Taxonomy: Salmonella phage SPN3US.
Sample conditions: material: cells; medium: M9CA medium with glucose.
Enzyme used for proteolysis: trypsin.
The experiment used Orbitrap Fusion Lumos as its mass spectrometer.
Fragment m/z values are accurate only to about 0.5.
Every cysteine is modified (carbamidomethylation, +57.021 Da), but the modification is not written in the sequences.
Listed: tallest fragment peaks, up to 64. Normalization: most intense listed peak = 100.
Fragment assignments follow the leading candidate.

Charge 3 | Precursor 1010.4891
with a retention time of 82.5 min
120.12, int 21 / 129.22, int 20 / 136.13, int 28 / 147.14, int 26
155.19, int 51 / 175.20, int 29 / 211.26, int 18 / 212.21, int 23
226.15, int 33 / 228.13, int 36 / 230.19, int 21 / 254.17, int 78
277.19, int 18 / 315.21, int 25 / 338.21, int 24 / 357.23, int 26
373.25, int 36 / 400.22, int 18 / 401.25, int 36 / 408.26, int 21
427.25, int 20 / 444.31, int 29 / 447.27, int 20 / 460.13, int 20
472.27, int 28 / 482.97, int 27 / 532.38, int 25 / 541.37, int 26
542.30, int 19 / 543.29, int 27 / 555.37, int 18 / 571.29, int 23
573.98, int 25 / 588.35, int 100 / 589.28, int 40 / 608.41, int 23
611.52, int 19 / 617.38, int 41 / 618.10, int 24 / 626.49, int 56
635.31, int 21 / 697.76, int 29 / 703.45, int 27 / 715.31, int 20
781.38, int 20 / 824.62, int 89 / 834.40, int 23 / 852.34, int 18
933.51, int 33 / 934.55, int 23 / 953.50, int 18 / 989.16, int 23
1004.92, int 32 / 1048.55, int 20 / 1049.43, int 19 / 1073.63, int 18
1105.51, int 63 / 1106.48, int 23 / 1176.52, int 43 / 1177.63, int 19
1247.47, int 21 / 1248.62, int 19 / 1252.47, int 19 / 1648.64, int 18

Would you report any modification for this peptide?
No, none.

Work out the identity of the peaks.
120.12 [F immonium], 136.13 [Y immonium], 175.20 [y1], 226.15 [y3(2+)], 228.13 [b2], 315.21 [b3], 338.21 [y2], 541.37 [b11(2+)], 571.29 [y4-17], 588.35 [y4], 589.28 [y4 isotope], 635.31 [b13(2+)], 697.76 [y12(2+)], 703.45 [y5], 781.38 [b8], 824.62 [y15(2+)], 834.40 [y6], 852.34 [b9], 933.51 [y7], 934.55 [y7 isotope], 953.50 [b10], 1048.55 [y8], 1105.51 [y9], 1106.48 [y9 isotope], 1176.52 [y10], 1177.63 [y10 isotope], 1247.47 [y11], 1248.62 [y11 isotope]

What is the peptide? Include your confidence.
VQSGTHGNATQTSIPGVFAAGDVMDHIYR
Confidence: very high, 99%

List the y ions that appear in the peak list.
y1, y2, y3, y4, y5, y6, y7, y8, y9, y10, y11, y12 and y15.

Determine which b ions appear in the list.
b2, b3, b8, b9, b10, b11 and b13.